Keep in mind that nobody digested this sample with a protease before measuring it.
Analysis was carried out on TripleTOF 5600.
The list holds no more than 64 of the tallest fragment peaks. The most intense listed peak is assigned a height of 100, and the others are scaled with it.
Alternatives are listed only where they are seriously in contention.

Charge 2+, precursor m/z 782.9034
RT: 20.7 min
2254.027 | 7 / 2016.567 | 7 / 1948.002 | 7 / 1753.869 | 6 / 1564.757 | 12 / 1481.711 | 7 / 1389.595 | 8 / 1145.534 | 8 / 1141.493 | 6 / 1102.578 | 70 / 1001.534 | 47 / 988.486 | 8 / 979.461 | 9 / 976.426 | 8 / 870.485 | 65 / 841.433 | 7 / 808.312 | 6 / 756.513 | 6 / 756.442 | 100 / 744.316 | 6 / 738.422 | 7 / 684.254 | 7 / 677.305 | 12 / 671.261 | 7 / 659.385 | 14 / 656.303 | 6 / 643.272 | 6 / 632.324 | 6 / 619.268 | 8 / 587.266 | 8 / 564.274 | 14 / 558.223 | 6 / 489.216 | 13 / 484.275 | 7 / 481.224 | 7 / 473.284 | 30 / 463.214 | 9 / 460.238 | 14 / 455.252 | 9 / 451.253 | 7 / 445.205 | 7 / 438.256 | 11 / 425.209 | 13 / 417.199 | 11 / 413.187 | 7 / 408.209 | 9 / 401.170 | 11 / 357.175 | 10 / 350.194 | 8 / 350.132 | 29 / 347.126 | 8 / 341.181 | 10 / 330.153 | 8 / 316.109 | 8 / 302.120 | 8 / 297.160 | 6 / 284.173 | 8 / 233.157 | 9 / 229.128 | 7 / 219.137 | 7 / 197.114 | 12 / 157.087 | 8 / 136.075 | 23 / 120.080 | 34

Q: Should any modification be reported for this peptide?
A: Negative.

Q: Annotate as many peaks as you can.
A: imm(F) = 120.080 | y2-NH3 = 229.128 | b3 = 350.132 | b4-H2O = 445.205 | b4 = 463.214 | y4 = 473.284 | b5 = 564.274 | y6 = 659.385 | b6-H2O = 677.305 | y7-H2O = 738.422 | y7 = 756.442 | y8 = 870.485 | b9-NH3 = 976.426 | y9 = 1001.534 | y10 = 1102.578

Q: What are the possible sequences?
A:
- SDFITMNPSVVQRA	99%

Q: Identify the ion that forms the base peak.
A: It is y7 at m/z 756.442: the last 7 residues (PSVVQRA), charge 1+.

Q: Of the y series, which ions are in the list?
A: y4, y6, y7, y8, y9 and y10.

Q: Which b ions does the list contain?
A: b3, b4 and b5.